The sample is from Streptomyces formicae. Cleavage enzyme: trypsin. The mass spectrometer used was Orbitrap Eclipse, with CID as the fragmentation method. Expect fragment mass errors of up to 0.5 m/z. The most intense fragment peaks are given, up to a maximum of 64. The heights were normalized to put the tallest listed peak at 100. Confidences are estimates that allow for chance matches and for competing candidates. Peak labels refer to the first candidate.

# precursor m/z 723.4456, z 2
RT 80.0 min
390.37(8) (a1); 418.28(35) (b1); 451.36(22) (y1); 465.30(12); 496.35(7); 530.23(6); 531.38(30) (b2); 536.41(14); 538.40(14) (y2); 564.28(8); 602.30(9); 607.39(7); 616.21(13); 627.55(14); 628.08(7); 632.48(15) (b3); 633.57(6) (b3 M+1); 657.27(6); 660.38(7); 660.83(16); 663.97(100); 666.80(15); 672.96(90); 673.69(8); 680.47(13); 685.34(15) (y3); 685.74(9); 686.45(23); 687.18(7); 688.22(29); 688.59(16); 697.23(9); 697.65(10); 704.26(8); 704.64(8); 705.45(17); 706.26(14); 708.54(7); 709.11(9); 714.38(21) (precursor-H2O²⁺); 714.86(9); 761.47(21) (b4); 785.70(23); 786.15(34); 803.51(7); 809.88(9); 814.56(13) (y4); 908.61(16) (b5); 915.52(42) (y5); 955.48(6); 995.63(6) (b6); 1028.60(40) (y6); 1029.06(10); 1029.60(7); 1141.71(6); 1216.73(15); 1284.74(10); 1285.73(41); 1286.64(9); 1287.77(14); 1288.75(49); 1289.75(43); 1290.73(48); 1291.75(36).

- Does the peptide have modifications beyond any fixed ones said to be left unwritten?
  Yes: a TMTpro tag on the N-terminus and a TMTpro tag on K7.

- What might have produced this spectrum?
  1. [TMTpro]-LITEFSK[TMTpro], probability 0.99

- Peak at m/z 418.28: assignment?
  Peak m/z 418.28 -> b1: the first residue (L), charge 1+.

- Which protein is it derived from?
  DNA-binding response regulator, LuxR family (KY5_4262, A0A291QBV3), residues 136 to 142.

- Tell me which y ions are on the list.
  y1, y2, y3, y4, y5 and y6.